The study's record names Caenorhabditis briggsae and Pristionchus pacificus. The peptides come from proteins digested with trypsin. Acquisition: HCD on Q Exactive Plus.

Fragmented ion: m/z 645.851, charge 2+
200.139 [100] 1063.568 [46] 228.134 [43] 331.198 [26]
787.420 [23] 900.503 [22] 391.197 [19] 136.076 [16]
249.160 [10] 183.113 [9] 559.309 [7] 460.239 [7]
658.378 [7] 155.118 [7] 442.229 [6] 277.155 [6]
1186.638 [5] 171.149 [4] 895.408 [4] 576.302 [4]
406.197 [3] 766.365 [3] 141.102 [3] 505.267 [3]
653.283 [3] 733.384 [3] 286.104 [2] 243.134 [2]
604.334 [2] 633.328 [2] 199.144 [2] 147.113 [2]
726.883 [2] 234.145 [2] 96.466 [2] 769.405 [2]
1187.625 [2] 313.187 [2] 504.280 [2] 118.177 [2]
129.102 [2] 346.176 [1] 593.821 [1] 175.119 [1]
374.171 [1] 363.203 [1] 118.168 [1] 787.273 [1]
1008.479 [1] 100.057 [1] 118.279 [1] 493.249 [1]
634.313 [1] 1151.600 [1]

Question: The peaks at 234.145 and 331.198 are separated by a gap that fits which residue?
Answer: The gap amounts to 97.053; the matching residue is proline (P) at residue mass 97.053.

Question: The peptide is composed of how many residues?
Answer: A total of 11 residues.

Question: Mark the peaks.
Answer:
200.139 a2+
1063.568 y9+
228.134 b2+
331.198 y3+
787.420 y7+
900.503 y8+
391.197 b3+
136.076 imm(Y)
249.160 internal IY-CO
559.309 y5+
460.239 y4+
658.378 y6+
442.229 y4-H2O+
277.155 internal IY
171.149 internal VV-CO
406.197 internal YIE
505.267 internal YIEV
243.134 internal IE
633.328 b5+
199.144 internal VV
147.113 y1+
234.145 y2+
769.405 y7-H2O+
313.187 y3-H2O+
504.280 b4+
129.102 y1-H2O+
374.171 b3-NH3+
363.203 a3+

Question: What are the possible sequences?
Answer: NIYIEVVEPSK (99%)

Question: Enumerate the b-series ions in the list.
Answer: b2, b3, b4 and b5.

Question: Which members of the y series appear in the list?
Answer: y1, y2, y3, y4, y5, y6, y7, y8 and y9.

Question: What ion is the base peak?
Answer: The ion observed at m/z 200.139 is a2+. It represents the first 2 residues (NI), charge 1+, minus CO.

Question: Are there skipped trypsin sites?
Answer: None.